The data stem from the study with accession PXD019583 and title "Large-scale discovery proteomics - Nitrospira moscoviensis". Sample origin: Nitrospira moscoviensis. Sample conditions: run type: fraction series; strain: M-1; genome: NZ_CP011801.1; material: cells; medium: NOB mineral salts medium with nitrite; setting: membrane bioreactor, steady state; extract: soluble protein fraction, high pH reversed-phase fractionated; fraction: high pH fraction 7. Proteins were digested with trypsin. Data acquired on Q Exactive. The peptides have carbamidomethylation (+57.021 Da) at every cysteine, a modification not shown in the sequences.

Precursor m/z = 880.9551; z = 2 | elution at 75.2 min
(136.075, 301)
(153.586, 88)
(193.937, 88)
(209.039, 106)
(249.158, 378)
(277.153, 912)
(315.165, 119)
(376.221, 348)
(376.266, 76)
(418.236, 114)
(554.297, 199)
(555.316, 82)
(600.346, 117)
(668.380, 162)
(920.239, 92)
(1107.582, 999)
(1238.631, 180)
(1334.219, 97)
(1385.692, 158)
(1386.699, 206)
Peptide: YLVFMPNVEHIGVSR (strong)
Mods: none
Precursor error: -7.0 ppm
Explained intensity: 82%
Ions assigned:
(136.075, 301) <imm(Y)>
(153.586, 88) <none>
(193.937, 88) <none>
(209.039, 106) <none>
(249.158, 378) <a2>
(277.153, 912) <b2>
(315.165, 119) <none>
(376.221, 348) <b3>
(376.266, 76) <none>
(418.236, 114) <y4>
(554.297, 199) <y10²⁺>
(555.316, 82) <none>
(600.346, 117) <none>
(668.380, 162) <y6>
(920.239, 92) <none>
(1107.582, 999) <y10>
(1238.631, 180) <y11>
(1334.219, 97) <none>
(1385.692, 158) <y12>
(1386.699, 206) <y12 13C>